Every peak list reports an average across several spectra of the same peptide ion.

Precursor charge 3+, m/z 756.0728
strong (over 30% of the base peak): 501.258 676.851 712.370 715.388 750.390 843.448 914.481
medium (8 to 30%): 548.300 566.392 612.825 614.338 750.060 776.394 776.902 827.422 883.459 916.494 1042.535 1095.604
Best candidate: KKPLVAQDSQEQAQTIPAGEK (0.90)
Calculated mass: 2265.1965 Da
Share of listed intensity explained: 94%
Bond coverage: 8 of 20
Marked peaks:
m/z 501.26: y5
m/z 548.30: b10++
m/z 566.39: b5
m/z 612.83: b11++
m/z 614.34: y6
m/z 676.85: b12++
m/z 712.37: b13++
m/z 715.39: y7
m/z 750.06: prec-H2O+++
m/z 750.39: prec-NH3+++
m/z 776.39: b14++
m/z 776.90: b14++ iso1
m/z 843.45: y8
m/z 883.46: b16++
m/z 914.48: y9
m/z 1042.54: y10
m/z 1095.60: b10

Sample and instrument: Material from Zea mays was analysed. Fragmentation was done with CID.